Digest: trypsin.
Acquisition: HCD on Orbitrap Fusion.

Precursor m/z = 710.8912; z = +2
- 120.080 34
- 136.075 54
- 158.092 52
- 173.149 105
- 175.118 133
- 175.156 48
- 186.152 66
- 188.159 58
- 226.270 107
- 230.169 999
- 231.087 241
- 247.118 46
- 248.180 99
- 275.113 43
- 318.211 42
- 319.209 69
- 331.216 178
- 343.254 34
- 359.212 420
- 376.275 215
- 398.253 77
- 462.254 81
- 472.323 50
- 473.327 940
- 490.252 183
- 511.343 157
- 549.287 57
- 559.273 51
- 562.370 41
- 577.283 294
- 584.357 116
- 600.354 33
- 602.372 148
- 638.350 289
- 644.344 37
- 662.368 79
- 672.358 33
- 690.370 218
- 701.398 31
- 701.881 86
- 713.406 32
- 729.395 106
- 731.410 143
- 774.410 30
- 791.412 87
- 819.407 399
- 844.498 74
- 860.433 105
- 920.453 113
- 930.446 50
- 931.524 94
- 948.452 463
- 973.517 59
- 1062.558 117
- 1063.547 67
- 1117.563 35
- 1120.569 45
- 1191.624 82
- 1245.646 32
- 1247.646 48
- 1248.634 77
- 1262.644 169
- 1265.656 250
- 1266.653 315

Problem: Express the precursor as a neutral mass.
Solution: First m/z − 1.00728, then × 2: 1419.768 Da.

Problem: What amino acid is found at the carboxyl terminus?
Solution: K, that is, lysine.

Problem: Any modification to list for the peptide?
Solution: Yes, a TMT 6/10/11-plex tag on the N-terminus and a TMT 6/10/11-plex tag on K8.

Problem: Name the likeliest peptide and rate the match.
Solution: (tmt)-EMSLEEPK(tmt), confident

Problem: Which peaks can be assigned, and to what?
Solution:
* 376.275 = y1
* 473.327 = y2
* 602.372 = y3
* 731.410 = y4
* 844.498 = y5
* 931.524 = y6
* 1062.558 = y7
* 359.212 = b1
* 490.252 = b2
* 577.283 = b3
* 690.370 = b4
* 819.407 = b5
* 948.452 = b6
* 584.357 = y3-H2O
* 713.406 = y4-H2O
* 559.273 = b3-H2O
* 672.358 = b4-H2O
* 930.446 = b6-H2O
* 331.216 = a1
* 462.254 = a2
* 549.287 = a3
* 662.368 = a4
* 791.412 = a5
* 920.453 = a6
* 701.881 = precursor-H2O^2+
* 230.169 = cleaved tag